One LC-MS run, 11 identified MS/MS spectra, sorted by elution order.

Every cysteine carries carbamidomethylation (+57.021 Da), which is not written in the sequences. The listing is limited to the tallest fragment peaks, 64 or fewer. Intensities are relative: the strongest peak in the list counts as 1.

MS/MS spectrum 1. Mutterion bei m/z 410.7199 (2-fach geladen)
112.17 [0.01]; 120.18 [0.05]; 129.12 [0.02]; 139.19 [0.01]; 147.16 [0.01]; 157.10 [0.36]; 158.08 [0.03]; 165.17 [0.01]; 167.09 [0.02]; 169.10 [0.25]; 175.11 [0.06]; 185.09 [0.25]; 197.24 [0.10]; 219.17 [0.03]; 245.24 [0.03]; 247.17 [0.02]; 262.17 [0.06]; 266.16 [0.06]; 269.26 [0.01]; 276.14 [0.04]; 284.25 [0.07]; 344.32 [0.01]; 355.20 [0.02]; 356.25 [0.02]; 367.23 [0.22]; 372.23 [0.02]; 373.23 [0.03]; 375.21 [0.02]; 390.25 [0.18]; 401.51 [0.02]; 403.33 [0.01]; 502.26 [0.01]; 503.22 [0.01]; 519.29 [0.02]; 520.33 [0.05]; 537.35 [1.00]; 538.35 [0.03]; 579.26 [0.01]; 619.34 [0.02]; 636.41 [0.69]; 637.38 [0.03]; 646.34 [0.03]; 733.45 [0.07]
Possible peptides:
  SPVFQSR 99%
Error: +1.6 ppm | Backbone bonds with an ion: 6 of 6 | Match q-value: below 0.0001 | Residues the ladder does not order: none
Interpreted peaks: immonium F (120.18); a2 (157.10); y1 (175.11); b2 (185.09); y2-NH3 (245.24); y2 (262.17); b3-H2O (266.16); b3 (284.25); y6 2+ (367.23); y3-H2O (372.23); y3-NH3 (373.23); y3 (390.25); y4-NH3 (520.33); y4 (537.35); y4 isotope (538.35); y5-NH3 (619.34); y5 (636.41); y5 isotope (637.38); b6 (646.34); y6 (733.45)

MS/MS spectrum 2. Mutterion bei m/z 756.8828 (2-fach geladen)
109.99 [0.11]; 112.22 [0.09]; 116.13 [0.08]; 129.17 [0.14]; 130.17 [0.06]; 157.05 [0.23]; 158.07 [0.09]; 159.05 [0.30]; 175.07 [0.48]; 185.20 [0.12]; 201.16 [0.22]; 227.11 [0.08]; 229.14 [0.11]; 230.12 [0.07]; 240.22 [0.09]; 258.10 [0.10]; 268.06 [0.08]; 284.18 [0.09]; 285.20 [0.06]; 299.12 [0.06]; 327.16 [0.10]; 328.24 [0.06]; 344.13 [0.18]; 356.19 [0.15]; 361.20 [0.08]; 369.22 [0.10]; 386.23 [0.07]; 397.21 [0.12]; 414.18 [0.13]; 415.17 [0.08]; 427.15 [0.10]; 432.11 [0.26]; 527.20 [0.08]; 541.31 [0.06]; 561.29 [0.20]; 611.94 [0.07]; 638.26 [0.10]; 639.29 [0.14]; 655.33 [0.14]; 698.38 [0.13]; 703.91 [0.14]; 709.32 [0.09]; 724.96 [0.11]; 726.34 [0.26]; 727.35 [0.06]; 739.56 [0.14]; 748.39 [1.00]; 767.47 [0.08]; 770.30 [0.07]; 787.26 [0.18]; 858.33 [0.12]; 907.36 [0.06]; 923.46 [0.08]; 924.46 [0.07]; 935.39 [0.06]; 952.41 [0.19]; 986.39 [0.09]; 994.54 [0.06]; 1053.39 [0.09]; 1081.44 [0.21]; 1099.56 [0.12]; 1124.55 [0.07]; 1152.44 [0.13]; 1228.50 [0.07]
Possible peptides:
  RQEIQAPEEAWR 99%
Error: +2.0 ppm | Backbone bonds with an ion: 9 of 11 | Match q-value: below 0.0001 | Residues the ladder does not order: R1-Q2, P7-E8
Interpreted peaks: a1 (129.17); y1-H2O (157.05); immonium W (159.05); y1 (175.07); b2-NH3 (268.06); y2-NH3 (344.13); y2 (361.20); a3 (386.23); b3-NH3 (397.21); b3 (414.18); y3 (432.11); b4 (527.20); y4 (561.29); b5-NH3 (638.26); b5 (655.33); a6 (698.38); b6-NH3 (709.32); b6 (726.34); b6 isotope (727.35); y6-NH3 (770.30); y6 (787.26); y7 (858.33); b8-NH3 (935.39); b8 (952.41); y8 (986.39); b9 (1081.44); y9 (1099.56); a10 (1124.55); b10 (1152.44); y10 (1228.50)

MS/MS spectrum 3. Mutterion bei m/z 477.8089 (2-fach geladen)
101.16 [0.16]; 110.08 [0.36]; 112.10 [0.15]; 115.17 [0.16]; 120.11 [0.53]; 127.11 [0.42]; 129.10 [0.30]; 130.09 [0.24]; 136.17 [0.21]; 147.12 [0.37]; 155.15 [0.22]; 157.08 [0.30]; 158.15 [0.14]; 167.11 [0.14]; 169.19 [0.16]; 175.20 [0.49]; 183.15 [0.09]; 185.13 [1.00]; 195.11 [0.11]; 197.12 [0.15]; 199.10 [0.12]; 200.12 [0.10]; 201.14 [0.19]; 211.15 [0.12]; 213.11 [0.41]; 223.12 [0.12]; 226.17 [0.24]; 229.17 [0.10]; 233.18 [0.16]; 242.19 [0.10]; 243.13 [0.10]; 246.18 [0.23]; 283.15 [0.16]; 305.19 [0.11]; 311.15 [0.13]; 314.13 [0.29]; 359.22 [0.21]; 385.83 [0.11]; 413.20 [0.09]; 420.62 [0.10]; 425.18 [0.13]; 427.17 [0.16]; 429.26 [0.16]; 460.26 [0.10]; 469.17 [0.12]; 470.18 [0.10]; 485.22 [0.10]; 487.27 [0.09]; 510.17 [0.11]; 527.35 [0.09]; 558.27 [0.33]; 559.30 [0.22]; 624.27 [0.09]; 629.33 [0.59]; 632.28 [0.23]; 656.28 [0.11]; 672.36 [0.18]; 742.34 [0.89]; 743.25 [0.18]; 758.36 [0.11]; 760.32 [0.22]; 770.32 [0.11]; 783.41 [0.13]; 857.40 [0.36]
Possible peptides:
  VILAAQIAR 99%
Error: +1.1 ppm | Backbone bonds with an ion: 7 of 8 | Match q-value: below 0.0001 | Residues the ladder does not order: V1-I2
Interpreted peaks: y1-H2O (157.08); y1 (175.20); a2 (185.13); b2-H2O (195.11); b2 (213.11); y2 (246.18); y3 (359.22); y4 (487.27); y5 (558.27); y6 (629.33); y7 (742.34); y7 isotope (743.25)

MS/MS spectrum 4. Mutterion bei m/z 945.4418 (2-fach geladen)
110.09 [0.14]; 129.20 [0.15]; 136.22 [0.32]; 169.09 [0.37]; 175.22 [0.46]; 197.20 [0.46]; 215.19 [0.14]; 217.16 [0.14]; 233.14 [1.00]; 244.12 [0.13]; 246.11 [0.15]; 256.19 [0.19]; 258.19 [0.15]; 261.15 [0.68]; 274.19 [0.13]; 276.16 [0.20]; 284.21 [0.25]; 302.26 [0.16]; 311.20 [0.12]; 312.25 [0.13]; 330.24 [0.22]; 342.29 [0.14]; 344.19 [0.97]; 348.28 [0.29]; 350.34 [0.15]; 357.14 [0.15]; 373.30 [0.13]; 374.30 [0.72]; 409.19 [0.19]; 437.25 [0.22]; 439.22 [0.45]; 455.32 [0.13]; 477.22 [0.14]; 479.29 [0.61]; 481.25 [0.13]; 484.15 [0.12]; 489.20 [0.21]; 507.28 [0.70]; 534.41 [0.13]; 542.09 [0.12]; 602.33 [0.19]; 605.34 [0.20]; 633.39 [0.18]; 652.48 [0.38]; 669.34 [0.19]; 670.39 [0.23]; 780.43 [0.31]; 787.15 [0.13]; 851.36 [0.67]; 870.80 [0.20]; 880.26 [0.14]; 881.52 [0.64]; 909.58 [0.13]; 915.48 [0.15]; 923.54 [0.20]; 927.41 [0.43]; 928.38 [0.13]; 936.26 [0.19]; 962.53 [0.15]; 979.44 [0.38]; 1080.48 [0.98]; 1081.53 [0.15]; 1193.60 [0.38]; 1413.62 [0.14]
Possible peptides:
  M(ox)LSEGYITQAQYDQAR 99%
Error: +3.4 ppm | Backbone bonds with an ion: 14 of 15 | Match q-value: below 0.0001 | Residues the ladder does not order: M1-L2
Interpreted peaks: immonium Y (136.22); y1 (175.22); a2 (233.14); y2 (246.11); b2 (261.15); b3-H2O (330.24); b3 (348.28); y3-NH3 (357.14); y3 (374.30); b4 (477.22); y4 (489.20); b5 (534.41); y5 (652.48); a6 (669.34); y6 (780.43); y7 (851.36); parent-H2O 2+ (936.26); y8-NH3 (962.53); y8 (979.44); y9 (1080.48); y9 isotope (1081.53); y10 (1193.60); y12 (1413.62)

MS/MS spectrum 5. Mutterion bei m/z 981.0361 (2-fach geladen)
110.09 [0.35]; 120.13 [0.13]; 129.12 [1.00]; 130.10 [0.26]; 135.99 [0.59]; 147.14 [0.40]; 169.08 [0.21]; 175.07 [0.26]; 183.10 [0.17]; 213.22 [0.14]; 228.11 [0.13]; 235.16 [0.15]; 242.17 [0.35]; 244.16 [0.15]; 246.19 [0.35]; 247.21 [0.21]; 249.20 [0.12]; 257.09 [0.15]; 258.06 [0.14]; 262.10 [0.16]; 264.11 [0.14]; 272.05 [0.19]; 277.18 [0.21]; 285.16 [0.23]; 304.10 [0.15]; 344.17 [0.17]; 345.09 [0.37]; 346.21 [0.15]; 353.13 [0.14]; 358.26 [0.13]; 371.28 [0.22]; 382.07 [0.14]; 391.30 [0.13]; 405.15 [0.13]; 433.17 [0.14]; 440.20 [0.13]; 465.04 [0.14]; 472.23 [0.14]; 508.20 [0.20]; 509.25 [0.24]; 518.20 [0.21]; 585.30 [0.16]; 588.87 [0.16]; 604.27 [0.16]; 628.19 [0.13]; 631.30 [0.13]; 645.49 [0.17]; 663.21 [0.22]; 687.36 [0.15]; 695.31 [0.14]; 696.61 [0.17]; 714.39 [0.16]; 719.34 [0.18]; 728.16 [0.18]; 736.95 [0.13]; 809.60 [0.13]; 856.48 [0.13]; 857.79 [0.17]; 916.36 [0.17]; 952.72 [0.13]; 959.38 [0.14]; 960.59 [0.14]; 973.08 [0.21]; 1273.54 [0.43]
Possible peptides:
  LKEFLKDETYSVYVVK 99%
Error: +1.0 ppm | Backbone bonds with an ion: 8 of 15 | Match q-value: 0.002 | Residues the ladder does not order: L1-K2, K6-V12
Interpreted peaks: immonium F (120.13); y1-H2O (129.12); immonium Y (135.99); y1 (147.14); y2-H2O (228.11); b2 (242.17); y2 (246.19); y3 (345.09); b3-H2O (353.13); b3 (371.28); y4 (508.20); b4 (518.20); b5 (631.30); b7-H2O (856.48)

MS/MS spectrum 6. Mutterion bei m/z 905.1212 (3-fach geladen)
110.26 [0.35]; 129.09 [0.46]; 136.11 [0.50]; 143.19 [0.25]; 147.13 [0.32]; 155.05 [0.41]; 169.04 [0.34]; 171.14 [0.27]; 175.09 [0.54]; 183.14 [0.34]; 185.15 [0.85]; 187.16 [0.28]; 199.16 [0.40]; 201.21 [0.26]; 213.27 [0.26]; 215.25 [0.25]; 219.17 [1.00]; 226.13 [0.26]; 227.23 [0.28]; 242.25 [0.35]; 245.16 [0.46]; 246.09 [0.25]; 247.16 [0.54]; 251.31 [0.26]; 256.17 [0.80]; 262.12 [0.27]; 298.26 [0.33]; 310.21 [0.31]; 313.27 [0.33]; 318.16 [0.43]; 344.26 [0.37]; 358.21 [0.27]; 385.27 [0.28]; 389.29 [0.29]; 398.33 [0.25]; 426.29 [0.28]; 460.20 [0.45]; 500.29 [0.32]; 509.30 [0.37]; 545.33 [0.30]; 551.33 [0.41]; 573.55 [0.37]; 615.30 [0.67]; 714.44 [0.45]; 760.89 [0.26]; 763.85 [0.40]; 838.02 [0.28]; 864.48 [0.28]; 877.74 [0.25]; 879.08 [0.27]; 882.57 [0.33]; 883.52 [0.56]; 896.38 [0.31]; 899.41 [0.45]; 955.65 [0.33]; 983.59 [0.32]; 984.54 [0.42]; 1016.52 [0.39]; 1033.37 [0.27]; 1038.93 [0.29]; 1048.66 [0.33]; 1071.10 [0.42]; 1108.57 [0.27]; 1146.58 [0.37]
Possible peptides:
  IAALGM(ox)PM(ox)VGVDPALVLCYRDEYK 90%
Error: +3.4 ppm | Backbone bonds with an ion: 9 of 23 | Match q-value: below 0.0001 | Residues the ladder does not order: I1-A2, L4-G5, P7-D12, P13-V16, C18-E22
Interpreted peaks: y1-H2O (129.09); immonium Y (136.11); y1 (147.13); b2 (185.15); b3 (256.17); y2 (310.21); a5 (398.33); b5 (426.29); a6 (545.33); y18 3+ (714.44); y12 2+ (763.85); y7 (1033.37); y18 2+ (1071.10); y8 (1146.58)

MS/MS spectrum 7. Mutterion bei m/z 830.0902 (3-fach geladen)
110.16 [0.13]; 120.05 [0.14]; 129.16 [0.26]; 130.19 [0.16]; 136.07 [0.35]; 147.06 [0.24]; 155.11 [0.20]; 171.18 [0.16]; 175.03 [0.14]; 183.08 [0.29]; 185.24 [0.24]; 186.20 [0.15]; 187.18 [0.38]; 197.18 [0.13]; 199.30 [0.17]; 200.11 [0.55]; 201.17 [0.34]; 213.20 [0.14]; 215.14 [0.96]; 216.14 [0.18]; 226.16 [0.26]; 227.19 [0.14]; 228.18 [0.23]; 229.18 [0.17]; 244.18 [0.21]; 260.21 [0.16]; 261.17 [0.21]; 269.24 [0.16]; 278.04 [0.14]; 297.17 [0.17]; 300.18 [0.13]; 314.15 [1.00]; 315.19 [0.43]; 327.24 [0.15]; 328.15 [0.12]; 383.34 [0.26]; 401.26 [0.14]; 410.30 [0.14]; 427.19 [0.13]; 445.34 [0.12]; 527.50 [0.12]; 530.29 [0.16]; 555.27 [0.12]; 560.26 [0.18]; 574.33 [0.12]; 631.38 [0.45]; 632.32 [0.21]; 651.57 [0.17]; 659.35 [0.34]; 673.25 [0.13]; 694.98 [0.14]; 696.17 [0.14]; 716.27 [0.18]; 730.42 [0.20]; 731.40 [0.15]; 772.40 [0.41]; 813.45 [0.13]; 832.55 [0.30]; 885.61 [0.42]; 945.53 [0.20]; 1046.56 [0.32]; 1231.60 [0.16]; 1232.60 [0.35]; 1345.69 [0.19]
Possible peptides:
  GSVAIDDEGTPGQYNVLIENGVLK 90%
Error: -0.2 ppm | Backbone bonds with an ion: 8 of 23 | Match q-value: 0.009 | Residues the ladder does not order: G1-V3, A4-T10, P11-Q13, Y14-V16, N20-V22
Interpreted peaks: y1-H2O (129.16); immonium Y (136.07); y1 (147.06); b3-H2O (226.16); b3 (244.18); y2 (260.21); b4-H2O (297.17); b5-H2O (410.30); y5 (530.29); y11 2+ (631.38); y6 (659.35); y7 or y14 2+ (772.40); y8 (885.61); b10 (945.53)

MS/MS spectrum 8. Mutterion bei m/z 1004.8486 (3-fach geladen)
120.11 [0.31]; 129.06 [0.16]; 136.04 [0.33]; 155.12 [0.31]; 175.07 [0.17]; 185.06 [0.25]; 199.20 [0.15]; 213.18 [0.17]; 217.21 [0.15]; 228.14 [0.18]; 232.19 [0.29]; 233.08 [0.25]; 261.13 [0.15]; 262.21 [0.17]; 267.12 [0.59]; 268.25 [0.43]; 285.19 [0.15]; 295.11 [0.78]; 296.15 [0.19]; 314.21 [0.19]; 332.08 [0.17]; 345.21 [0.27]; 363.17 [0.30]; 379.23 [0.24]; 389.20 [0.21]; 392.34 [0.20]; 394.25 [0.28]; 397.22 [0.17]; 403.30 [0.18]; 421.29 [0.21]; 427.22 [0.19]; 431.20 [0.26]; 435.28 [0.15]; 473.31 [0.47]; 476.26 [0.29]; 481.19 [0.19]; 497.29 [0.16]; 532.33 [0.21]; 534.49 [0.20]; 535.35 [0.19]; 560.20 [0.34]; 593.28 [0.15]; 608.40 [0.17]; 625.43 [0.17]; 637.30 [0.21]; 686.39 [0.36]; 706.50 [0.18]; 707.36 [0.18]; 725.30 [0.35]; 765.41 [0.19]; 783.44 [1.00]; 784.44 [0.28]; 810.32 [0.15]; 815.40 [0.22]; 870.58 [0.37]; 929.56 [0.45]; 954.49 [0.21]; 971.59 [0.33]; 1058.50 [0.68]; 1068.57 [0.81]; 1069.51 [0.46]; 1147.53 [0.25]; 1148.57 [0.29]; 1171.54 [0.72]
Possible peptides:
  GVLNLQTNMPDTTPGLYEPTSPPIITDK 90%
Error: +2.6 ppm | Backbone bonds with an ion: 10 of 27 | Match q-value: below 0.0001 | Residues the ladder does not order: G1-L5, T7-P19, D27-K28
Interpreted peaks: a2 or y1-H2O (129.06); immonium Y (136.04); y2 (262.21); y5 2+ (295.11); y3-H2O (345.21); y3 (363.17); y7 2+ (392.34); y4 (476.26); b5 (497.29); b6-NH3 (608.40); b6 (625.43); y6 (686.39); y7-H2O (765.41); y7 (783.44); y7 isotope (784.44); y8 (870.58); b9-NH3 or y9-NH3 (954.49); y9 (971.59); y10 or b10 (1068.57)

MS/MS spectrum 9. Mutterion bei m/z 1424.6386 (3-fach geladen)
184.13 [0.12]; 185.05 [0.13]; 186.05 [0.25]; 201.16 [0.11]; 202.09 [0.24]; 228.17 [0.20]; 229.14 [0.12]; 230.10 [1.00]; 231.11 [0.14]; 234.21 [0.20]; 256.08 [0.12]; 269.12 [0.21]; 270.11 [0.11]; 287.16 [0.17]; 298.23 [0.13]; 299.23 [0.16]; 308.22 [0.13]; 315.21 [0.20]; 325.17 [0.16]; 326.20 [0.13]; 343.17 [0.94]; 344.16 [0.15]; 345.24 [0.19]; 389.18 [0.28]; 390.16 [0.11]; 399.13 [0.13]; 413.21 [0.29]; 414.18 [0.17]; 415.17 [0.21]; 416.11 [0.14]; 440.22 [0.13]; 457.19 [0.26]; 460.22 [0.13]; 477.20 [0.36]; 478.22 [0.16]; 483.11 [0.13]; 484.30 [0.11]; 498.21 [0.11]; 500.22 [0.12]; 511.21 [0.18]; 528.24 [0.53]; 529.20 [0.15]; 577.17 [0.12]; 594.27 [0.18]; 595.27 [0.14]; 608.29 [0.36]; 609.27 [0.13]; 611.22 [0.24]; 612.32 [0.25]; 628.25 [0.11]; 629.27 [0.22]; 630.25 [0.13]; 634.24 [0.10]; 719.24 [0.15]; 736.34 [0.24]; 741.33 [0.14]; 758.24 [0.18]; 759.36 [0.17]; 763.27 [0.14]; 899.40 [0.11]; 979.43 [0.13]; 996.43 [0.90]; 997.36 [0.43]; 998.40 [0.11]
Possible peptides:
  NDINATFGSAPSIDLYNNYHPEYFAFGGAEPYQMNESK 90%
Error: +2.0 ppm | Backbone bonds with an ion: 11 of 37 | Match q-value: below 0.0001 | Residues the ladder does not order: N1-D2, F7-E30, N35-E36, S37-K38
Interpreted peaks: a2 (202.09); b2 (230.10); y2 (234.21); a3 (315.21); b3-H2O (325.17); b3 (343.17); b4-NH3 (440.22); b4 (457.19); y4-NH3 (460.22); y4 (477.20); y4 isotope (478.22); a5 (500.22); b5-NH3 (511.21); b5 (528.24); b5 isotope (529.20); y5 (608.29); y5 isotope (609.27); b6 (629.27); y6 (736.34); y7 (899.40); y8-NH3 (979.43); y8 (996.43); y8 isotope (997.36)

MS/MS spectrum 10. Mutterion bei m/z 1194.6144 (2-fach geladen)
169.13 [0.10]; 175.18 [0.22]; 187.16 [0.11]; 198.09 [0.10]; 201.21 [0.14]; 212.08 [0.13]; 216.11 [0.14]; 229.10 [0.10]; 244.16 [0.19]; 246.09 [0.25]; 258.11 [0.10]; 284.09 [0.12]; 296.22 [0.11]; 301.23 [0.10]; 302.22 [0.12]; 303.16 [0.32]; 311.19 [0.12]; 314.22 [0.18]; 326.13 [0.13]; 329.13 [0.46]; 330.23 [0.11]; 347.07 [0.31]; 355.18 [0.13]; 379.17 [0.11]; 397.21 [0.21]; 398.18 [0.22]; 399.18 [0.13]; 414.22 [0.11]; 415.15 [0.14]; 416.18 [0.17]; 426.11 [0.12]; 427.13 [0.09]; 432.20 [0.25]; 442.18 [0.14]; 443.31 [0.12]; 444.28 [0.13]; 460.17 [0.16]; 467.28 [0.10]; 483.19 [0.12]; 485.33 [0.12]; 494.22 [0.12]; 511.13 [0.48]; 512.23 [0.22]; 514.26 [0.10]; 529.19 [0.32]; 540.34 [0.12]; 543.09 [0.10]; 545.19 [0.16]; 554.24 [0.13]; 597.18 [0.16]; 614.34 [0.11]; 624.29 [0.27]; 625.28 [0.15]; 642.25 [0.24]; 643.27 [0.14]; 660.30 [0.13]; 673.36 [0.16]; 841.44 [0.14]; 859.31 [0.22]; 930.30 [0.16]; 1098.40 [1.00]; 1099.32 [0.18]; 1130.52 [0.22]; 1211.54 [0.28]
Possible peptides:
  MNTISILSTTDLPAAWQIEQR 99%
Error: -0.5 ppm | Backbone bonds with an ion: 13 of 20 | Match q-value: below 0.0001 | Residues the ladder does not order: M1-N2, S5-I6, L7-D11, P13-A14
Interpreted peaks: y1 (175.18); b2-NH3 (229.10); b2 (246.09); y2 (303.16); b3-H2O (329.13); b3 (347.07); y3-H2O (414.22); y3-NH3 (415.15); y3 (432.20); b4-H2O (442.18); b4 (460.17); b5-H2O (529.19); y4 (545.19); b6-H2O (642.25); b6 (660.30); y5 (673.36); y6-H2O (841.44); y6 (859.31); y7 (930.30); y9 (1098.40); y9 isotope (1099.32); y10 (1211.54)

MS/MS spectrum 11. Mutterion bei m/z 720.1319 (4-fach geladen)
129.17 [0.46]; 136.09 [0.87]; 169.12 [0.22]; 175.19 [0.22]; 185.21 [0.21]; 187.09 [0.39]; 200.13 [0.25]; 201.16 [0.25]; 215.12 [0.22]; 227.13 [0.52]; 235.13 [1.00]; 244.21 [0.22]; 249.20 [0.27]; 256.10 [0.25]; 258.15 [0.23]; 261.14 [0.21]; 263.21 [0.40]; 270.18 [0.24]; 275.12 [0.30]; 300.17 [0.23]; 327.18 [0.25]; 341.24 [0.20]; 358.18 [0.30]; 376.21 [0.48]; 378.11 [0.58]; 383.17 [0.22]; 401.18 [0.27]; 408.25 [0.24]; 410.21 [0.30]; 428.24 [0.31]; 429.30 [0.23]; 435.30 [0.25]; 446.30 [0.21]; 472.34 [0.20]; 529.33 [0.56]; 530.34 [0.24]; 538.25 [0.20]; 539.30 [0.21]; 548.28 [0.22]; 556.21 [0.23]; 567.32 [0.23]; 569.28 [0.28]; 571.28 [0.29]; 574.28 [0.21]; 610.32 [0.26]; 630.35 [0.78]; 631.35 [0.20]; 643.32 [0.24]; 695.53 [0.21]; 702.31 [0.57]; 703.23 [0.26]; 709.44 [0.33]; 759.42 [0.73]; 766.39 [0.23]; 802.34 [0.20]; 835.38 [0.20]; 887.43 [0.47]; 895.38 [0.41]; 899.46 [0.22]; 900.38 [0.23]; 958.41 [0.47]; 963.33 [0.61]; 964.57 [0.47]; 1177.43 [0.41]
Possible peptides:
  AEKPAIVGEPEMPATIADVAQETGALLR 99%
Error: +1.1 ppm | Backbone bonds with an ion: 13 of 27 | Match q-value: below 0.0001 | Residues the ladder does not order: A1-A5, P10-V19
Interpreted peaks: y1 (175.19); b5 2+ (249.20); y2-H2O (270.18); y3 (401.18); b4-H2O (408.25); y4 (472.34); y5 (529.33); y5 isotope (530.34); b6 (610.32); y6 (630.35); y6 isotope (631.35); b7 (709.44); y7 (759.42); b8 (766.39); y8 (887.43); b9 (895.38); y9 (958.41)

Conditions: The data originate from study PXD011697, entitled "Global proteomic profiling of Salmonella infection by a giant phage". Taxon: Salmonella phage SPN3US. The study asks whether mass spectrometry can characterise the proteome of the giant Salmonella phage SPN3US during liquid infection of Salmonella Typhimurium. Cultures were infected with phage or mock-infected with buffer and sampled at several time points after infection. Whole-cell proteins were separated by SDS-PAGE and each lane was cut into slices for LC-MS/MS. Sample details: material: cells; medium: M9CA medium with glucose. Protein cleavage by trypsin. Spectrometer: Orbitrap Fusion Lumos. Fragments were measured at unit resolution, so match them within 0.5 m/z.